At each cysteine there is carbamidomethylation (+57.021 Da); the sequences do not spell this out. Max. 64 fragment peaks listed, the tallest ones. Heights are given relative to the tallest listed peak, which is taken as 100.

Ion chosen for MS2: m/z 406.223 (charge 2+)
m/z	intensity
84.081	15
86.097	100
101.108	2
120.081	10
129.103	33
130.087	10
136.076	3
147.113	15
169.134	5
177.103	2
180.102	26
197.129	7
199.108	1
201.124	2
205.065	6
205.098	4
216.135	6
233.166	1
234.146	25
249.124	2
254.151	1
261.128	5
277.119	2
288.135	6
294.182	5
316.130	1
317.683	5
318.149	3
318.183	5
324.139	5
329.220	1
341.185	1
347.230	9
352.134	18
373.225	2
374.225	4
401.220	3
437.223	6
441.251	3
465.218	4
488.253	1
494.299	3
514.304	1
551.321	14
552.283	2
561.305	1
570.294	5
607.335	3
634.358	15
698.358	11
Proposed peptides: {"IM(ox)GFISK": "99%"}
Monoisotopic mass: 810.4310 Da
Matched intensity: 81%
Neutral mass: 810.431 Da
Fragment annotation: {"imm(K-NH3)": 84.081, "imm(L/I)": 86.097, "imm(K)": 101.108, "imm(F)": 120.081, "y1-H2O": 129.103, "y1-NH3": 130.087, "y1": 147.113, "internal GF-CO": 177.103, "b2-CH4SO": 197.129, "internal IS": 201.124, "internal M(ox)G": 205.065, "internal GF": 205.098, "y2-H2O": 216.135, "y2": 234.146, "b3-CH4SO": 254.151, "b2": 261.128, "b3": 318.149, "internal GFI": 318.183, "y3-H2O": 329.220, "y3": 347.230, "internal M(ox)GF": 352.134, "precursor-CH4SO^2": 374.225, "b4-CH4SO": 401.220, "a4": 437.223, "b4": 465.218, "y4": 494.299, "b5-CH4SO": 514.304, "y5": 551.321, "y6-CH4SO": 634.358, "y6": 698.358}

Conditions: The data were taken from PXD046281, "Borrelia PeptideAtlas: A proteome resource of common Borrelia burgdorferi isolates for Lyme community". The sample originates from Borreliella burgdorferi. Recorded for this sample: run type: fraction series; strain: B31-5A4; extract: total proteome, high pH reversed-phase fractionation; fraction: fraction 13.